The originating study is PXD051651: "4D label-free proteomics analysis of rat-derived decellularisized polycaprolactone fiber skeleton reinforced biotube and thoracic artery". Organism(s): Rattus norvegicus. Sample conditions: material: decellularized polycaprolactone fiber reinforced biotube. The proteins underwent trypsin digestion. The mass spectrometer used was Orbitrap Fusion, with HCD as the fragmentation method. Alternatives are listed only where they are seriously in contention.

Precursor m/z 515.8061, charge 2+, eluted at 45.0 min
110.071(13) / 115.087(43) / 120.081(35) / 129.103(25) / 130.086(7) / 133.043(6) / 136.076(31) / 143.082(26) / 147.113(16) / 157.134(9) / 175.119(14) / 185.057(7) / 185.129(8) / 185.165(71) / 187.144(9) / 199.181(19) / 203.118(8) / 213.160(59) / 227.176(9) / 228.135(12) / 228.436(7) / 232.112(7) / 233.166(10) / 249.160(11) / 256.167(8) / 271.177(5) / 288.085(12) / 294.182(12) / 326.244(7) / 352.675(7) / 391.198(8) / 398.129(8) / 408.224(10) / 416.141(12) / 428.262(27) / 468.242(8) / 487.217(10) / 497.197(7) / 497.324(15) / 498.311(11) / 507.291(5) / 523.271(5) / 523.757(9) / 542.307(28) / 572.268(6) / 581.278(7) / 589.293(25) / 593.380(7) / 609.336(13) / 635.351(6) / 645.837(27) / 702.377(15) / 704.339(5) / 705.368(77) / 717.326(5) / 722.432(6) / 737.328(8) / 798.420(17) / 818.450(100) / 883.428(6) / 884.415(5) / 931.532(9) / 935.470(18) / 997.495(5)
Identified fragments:
136.076	immonium Y
175.119	y1
185.165	a2
199.181	internal II-CO
213.160	b2
227.176	internal II
326.244	b3
391.198	internal IYN
428.262	y4
507.291	precursor-NH3(2+)
542.307	y5
705.368	y6
818.450	y7
931.532	y8
Potential peptides:
  VIIYNPVGR	0.99
Molecular formula: C48H79N13O12; Calculated mass: 1029.5971 Da; Bond coverage: 6 of 8; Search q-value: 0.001; Source protein: Alpha-mannosidase (Man2b1, F7FG85); Residues: 523-531; Species: Rattus norvegicus; Order not fixed by the main ion series: P6-G8
Probably co-isolated: AALLNQHYQVNFK (3+), giving b2 143.082, y1 147.113, b3 256.167, y2 294.182, y3 408.224, y5 635.351, y6 798.420, y7 935.470